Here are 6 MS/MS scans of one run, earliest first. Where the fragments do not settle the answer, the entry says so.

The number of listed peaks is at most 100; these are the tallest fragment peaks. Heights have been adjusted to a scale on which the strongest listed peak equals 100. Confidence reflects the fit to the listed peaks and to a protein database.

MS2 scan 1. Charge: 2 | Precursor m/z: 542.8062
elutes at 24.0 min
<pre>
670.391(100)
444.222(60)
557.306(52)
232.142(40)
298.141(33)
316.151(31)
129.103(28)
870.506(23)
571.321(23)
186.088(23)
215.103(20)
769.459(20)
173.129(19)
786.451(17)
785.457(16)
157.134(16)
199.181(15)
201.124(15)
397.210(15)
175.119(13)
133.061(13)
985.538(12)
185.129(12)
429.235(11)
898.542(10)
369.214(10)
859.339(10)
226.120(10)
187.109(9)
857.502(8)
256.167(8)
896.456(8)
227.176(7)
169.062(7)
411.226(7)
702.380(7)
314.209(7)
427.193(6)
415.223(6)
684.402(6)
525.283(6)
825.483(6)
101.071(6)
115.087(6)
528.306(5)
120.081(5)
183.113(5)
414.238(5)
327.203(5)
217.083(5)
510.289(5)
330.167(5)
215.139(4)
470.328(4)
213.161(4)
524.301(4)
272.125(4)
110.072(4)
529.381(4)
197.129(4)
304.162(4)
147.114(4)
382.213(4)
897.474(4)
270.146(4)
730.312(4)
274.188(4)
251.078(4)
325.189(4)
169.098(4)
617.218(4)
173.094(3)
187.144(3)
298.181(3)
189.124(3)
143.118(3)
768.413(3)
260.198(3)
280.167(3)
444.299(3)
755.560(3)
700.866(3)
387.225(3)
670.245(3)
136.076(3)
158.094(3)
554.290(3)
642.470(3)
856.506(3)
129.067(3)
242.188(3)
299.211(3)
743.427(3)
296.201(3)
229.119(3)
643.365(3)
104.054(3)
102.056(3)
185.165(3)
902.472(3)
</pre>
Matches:
  VDTVLLPN[Deamidated]GR - 0.99
Calculated mass: 1083.5924 Da; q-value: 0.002; Residues whose order the peaks leave open: P7-N8
Fragment ions: [(175.119, "y1"), (232.142, "y2"), (444.222, "y4"), (557.306, "y5"), (670.391, "y6"), (769.459, "y7"), (870.506, "y8"), (985.538, "y9"), (215.103, "b2"), (316.151, "b3"), (415.223, "b4"), (528.306, "b5"), (158.094, "y1-NH3"), (427.193, "y4-NH3"), (298.141, "b3-H2O"), (397.210, "b4-H2O"), (510.289, "b5-H2O"), (187.109, "a2"), (387.225, "a4"), (173.129, "internal TV-CO"), (183.113, "internal TV-H2O"), (185.165, "internal VL-CO"), (199.181, "internal LL-CO"), (201.124, "internal TV"), (213.161, "internal VL"), (217.083, "internal DT"), (227.176, "internal LL"), (296.201, "internal TVL-H2O"), (314.209, "internal TVL"), (429.235, "internal DTVL")]

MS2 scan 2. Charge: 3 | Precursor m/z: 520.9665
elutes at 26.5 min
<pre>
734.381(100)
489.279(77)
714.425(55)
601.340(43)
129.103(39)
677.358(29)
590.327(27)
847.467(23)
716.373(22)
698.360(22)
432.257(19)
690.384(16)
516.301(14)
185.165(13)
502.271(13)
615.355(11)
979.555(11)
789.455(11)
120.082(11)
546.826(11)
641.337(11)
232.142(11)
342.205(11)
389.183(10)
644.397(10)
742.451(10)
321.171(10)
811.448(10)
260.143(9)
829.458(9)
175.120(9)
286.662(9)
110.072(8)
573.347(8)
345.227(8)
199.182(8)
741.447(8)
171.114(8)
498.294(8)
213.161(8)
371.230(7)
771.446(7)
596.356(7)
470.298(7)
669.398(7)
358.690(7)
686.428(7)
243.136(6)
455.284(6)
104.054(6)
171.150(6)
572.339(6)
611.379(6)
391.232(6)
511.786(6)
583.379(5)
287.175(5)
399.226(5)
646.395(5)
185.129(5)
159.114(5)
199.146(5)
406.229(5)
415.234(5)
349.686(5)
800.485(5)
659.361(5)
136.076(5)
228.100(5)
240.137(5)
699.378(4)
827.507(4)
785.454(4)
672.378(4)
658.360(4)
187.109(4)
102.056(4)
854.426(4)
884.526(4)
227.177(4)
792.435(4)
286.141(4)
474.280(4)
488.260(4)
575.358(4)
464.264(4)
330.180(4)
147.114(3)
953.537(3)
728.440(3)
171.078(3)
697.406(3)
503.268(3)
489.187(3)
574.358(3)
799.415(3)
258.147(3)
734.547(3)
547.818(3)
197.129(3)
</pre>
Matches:
  MK[Methyl]E[Methyl]IAILGSTGSIGR - 0.65
  none of these - 0.35
Fragment ions: [(175.120, "y1"), (232.142, "y2"), (345.227, "y3"), (432.257, "y4"), (489.279, "y5"), (590.327, "y6"), (677.358, "y7"), (734.381, "y8"), (847.467, "y9"), (516.301, "y11^2"), (601.340, "b5"), (714.425, "b6"), (827.507, "b7"), (884.526, "b8"), (415.234, "y4-NH3"), (286.662, "y6-H2O^2"), (330.180, "y7-H2O^2"), (716.373, "y8-H2O"), (358.690, "y8-H2O^2"), (829.458, "y9-H2O"), (697.406, "b6-NH3"), (573.347, "a5"), (686.428, "a6"), (171.114, "internal LG"), (185.129, "internal IA"), (199.182, "internal IL-CO"), (227.177, "internal IL"), (240.137, "internal LGS-H2O"), (258.147, "internal LGS"), (371.230, "internal ILGS"), (470.298, "internal K[Methyl]E[Methyl]IA"), (104.054, "M immonium")]

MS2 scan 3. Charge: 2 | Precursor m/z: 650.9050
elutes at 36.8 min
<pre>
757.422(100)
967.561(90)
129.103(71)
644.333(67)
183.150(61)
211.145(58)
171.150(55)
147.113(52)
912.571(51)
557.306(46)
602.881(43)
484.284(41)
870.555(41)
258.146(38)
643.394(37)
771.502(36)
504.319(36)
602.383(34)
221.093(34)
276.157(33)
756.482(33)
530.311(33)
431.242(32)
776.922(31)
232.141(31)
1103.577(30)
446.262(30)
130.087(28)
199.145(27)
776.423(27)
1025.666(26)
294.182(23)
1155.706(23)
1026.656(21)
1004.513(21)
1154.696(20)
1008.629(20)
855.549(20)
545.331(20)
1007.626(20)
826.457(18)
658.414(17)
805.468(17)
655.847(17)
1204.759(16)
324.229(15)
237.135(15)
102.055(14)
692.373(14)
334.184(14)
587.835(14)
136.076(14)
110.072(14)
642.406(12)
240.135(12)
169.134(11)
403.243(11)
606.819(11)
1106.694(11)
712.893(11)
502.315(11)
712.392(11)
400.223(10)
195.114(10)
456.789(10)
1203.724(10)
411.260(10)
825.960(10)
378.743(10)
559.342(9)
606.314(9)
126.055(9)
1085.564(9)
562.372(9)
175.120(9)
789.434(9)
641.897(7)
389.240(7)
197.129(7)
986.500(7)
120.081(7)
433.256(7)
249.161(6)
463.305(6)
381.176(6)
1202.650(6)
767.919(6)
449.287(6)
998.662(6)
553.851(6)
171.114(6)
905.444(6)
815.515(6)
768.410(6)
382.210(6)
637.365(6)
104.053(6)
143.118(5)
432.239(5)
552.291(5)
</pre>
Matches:
  PPVHVIIVGLEK - 0.99
Calculated mass: 1299.7915 Da; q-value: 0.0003; Residues whose order the peaks leave open: none
Fragment ions: [(147.113, "y1"), (276.157, "y2"), (389.240, "y3"), (446.262, "y4"), (545.331, "y5"), (658.414, "y6"), (771.502, "y7"), (1007.626, "y9"), (504.319, "y9^2"), (1106.694, "y10"), (553.851, "y10^2"), (602.383, "y11^2"), (195.114, "b2"), (294.182, "b3"), (431.242, "b4"), (530.311, "b5"), (643.394, "b6"), (756.482, "b7"), (378.743, "b7^2"), (855.549, "b8"), (912.571, "b9"), (456.789, "b9^2"), (1025.666, "b10"), (1154.696, "b11"), (129.103, "y1-H2O"), (130.087, "y1-NH3"), (258.146, "y2-H2O"), (502.315, "a5"), (641.897, "precursor-H2O^2"), (433.256, "internal PVHV"), (449.287, "internal VHVI"), (463.305, "internal HVII"), (102.055, "E immonium"), (110.072, "H immonium"), (602.881, "y11^2 iso1"), (1008.629, "y9 iso1"), (1155.706, "b11 iso1")]

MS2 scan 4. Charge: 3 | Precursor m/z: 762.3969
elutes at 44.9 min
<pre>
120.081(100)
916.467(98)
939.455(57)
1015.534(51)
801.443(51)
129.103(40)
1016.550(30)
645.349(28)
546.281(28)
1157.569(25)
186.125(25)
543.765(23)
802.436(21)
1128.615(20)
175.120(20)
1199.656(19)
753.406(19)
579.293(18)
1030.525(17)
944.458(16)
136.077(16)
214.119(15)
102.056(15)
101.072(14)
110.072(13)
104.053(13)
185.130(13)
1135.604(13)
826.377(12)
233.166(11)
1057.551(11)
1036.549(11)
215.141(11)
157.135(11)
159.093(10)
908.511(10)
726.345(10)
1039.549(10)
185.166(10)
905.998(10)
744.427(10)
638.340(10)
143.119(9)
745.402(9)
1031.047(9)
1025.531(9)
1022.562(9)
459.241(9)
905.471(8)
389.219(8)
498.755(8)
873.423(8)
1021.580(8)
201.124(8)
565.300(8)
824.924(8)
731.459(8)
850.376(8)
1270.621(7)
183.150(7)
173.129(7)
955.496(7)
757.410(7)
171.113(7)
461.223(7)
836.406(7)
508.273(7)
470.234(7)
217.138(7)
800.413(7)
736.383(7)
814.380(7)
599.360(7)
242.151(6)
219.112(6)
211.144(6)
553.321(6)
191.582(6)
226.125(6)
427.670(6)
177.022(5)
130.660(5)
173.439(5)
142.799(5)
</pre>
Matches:
  NVGKGGDDT[Dehydrated]LFALVDGVVSFHR - 0.30
  NVGKGGDD[Dehydrated]TLFALVDGVVSFHR - 0.30
  NVGKGGD[Dehydrated]DTLFALVDGVVSFHR - 0.25
  none of these - 0.15
Localization is not certain.
Fragment ions, taking the likeliest candidate: [(175.120, "y1"), (459.241, "y3"), (546.281, "y4"), (645.349, "y5"), (744.427, "y6"), (801.443, "y7"), (916.467, "y8"), (1015.534, "y9"), (508.273, "y9^2"), (1128.615, "y10"), (1199.656, "y11"), (1036.549, "y20^2"), (214.119, "b2"), (826.377, "b9"), (939.455, "b10"), (470.234, "b10^2"), (543.765, "b11^2"), (1157.569, "b12"), (579.293, "b12^2"), (1270.621, "b13"), (461.223, "b10-H2O^2"), (905.471, "b19-NH3^2"), (186.125, "a2"), (157.135, "internal AL-CO"), (185.130, "internal AL"), (219.112, "internal FA"), (110.072, "H immonium"), (120.081, "F immonium")]

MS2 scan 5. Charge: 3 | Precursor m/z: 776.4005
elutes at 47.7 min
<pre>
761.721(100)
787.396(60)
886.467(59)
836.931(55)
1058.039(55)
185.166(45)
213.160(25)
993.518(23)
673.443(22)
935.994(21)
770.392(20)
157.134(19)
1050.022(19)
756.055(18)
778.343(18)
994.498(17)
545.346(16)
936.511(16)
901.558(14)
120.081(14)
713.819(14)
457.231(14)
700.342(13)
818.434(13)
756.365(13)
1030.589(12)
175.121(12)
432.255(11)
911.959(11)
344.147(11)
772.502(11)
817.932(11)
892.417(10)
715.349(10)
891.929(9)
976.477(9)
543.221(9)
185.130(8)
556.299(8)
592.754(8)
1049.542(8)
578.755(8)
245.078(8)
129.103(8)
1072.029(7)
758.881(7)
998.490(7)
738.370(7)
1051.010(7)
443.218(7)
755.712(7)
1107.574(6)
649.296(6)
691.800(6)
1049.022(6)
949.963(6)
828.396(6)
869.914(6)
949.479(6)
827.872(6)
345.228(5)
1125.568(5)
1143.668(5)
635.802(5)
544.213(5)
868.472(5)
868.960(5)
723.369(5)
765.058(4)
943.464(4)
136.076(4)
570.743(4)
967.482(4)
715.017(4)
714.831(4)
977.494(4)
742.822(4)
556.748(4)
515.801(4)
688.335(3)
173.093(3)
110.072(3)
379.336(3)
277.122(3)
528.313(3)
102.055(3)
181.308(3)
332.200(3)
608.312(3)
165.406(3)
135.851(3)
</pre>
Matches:
  ALFEMTPEQVIEEVKISGLR with a potassium ion in place of a proton (+37.956 Da); the site is not settled - 0.90
Fragment ions: [(175.121, "y1"), (345.228, "y3"), (432.255, "y4"), (545.346, "y5"), (673.443, "y6"), (772.502, "y7"), (901.558, "y8"), (1030.589, "y9"), (515.801, "y9^2"), (1143.668, "y10"), (817.932, "y14^2"), (868.472, "y15^2"), (998.490, "y17^2"), (1072.029, "y18^2"), (185.130, "b2"), (332.200, "b3"), (891.929, "b15^2"), (528.313, "y5-NH3"), (157.134, "a2"), (770.392, "precursor-H2O^3"), (102.055, "E immonium"), (120.081, "F immonium"), (818.434, "y14^2 iso1")]

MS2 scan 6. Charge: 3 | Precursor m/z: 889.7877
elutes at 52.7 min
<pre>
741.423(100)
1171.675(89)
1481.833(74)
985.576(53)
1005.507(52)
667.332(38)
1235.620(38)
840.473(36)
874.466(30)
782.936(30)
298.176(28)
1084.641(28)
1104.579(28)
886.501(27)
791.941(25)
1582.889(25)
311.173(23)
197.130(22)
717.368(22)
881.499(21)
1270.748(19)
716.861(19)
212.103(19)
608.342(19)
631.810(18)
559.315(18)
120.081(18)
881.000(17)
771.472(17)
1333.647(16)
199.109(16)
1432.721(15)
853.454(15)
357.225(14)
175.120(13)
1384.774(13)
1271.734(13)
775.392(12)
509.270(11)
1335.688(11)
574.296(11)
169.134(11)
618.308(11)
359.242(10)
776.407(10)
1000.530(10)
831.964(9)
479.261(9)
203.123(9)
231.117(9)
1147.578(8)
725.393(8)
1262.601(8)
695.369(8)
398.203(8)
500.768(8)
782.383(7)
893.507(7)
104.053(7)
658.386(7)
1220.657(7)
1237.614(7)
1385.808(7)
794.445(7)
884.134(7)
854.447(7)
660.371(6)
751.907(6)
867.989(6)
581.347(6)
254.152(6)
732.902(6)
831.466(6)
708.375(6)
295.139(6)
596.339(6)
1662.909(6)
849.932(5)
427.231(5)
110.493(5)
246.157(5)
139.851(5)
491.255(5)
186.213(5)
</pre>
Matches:
  SLRPGVDQFFDAVMVMVDDEKIR - 0.99
Calculated mass: 2666.3196 Da; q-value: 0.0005; Residues whose order the peaks leave open: S1-R3, P4-D7, D19-I22
Fragment ions: [(175.120, "y1"), (660.371, "y5"), (775.392, "y6"), (874.466, "y7"), (1005.507, "y8"), (1104.579, "y9"), (1235.620, "y10"), (618.308, "y10^2"), (357.225, "b3"), (725.393, "b7"), (853.454, "b8"), (427.231, "b8^2"), (1000.530, "b9"), (500.768, "b9^2"), (1147.578, "b10"), (574.296, "b10^2"), (1262.601, "b11"), (631.810, "b11^2"), (1333.647, "b12"), (667.332, "b12^2"), (1432.721, "b13"), (716.861, "b13^2"), (782.383, "b14^2"), (708.375, "b7-NH3"), (254.152, "internal PGV"), (104.053, "M immonium"), (120.081, "F immonium"), (717.368, "b13^2 iso1")]

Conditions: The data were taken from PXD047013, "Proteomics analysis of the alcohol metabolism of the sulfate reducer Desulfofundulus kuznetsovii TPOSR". Taxon: Desulfofundulus sp. TPOSR. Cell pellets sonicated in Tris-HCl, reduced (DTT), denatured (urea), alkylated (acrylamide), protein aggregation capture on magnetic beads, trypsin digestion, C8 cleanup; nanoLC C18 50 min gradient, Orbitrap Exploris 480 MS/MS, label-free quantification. Experimental condition: strain: TPOSR (DSM 110707); genome: GCF_011393055.1; material: cells; treatment: lactate (20 mM) as electron donor; time: mid-exponential phase. Protein cleavage by trypsin. Instrument used: Orbitrap Exploris 480. Fragmentation used: HCD.